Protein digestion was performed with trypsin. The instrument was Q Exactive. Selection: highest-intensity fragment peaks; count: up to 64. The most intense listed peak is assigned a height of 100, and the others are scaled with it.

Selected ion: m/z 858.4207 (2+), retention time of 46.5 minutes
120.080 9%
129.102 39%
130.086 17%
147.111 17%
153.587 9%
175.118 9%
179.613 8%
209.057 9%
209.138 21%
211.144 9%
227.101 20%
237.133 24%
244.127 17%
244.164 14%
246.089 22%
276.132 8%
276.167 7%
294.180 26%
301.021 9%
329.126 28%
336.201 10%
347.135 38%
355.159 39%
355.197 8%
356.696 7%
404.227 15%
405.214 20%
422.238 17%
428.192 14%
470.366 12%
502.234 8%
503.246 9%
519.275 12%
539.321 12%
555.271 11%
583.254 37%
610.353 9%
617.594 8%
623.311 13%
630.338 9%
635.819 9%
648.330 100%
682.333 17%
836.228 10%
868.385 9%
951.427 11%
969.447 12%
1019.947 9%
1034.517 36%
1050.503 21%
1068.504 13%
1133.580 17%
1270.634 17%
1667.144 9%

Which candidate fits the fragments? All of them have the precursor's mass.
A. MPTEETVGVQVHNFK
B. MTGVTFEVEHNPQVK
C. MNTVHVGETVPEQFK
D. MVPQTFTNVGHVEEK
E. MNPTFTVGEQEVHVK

Best fit: C
Matched fragment ions of the b and y series: 2 for A, 1 for B, 15 for C, 1 for D and 2 for E.

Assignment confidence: confident
Fragment annotation: y1 at 147.111; y2 at 294.180; y3 at 422.238; y5 at 648.330; y9 at 1034.517; y10 at 1133.580; y11 at 1270.634; y11 2+ at 635.819; b2 at 246.089; b3 at 347.135; b5 at 583.254; b6 at 682.333; b8 at 868.385; b9 at 969.447; b10 at 1068.504; y1-H2O at 129.102; y1-NH3 at 130.086; y2-H2O at 276.167; y3-H2O at 404.227; y3-NH3 at 405.214; b3-H2O at 329.126; b4-H2O at 428.192; b9-H2O at 951.427; b10-H2O at 1050.503; a5 at 555.271; internal VH-CO at 209.138; internal PE at 227.101; internal VH at 237.133; internal QF at 276.132; internal VHV at 336.201; internal PEQ at 355.159; F immonium at 120.080